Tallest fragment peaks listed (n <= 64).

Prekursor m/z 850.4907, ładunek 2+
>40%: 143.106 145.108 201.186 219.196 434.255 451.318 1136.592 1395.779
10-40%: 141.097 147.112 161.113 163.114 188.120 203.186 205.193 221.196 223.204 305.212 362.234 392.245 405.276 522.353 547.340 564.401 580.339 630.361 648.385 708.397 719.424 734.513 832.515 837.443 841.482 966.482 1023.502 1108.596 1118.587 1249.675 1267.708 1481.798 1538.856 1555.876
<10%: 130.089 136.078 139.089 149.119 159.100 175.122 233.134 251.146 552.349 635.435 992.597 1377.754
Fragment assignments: 451.32 y1, 564.40 y2, 734.51 y4, 992.60 y6, 1267.71 y8, 362.23 b1, 580.34 b3, 708.40 b4, 837.44 b5, 966.48 b6, 1023.50 b7, 1136.59 b8, 1249.68 b9, 1118.59 b8-H2O, 405.28 a2, 552.35 a3, 1108.60 a8, 841.48 precursor-H2O++, 305.21 whole tag
First choice: [+304.2054]-GAFQEEGIIK[+304.2054], near certain
Mods: an iTRAQ 8-plex tag on the N-terminus and an iTRAQ 8-plex tag on K10
Intensity explained: 38%
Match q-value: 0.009
Precursor neutral mass: 1698.967 Da
Specificity: one end was not made by the enzyme
Order taken from the database: none

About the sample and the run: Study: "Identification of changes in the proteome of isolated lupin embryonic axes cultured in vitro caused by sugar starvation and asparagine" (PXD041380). Species in the dataset: Lupinus albus and Lupinus mutabilis. Axes ground in liquid nitrogen, Tris buffer extraction, TCA/acetone precipitation, FASP digestion, iTRAQ 8plex labelling, pooled, high-pH reversed-phase fractionation (25 fractions), LC-MS/MS on Q Exactive. Experimental condition: material: embryonic axes; time: 96 h in vitro culture; medium: Heller medium. Protease: trypsin. What were the spectra measured on? Q Exactive.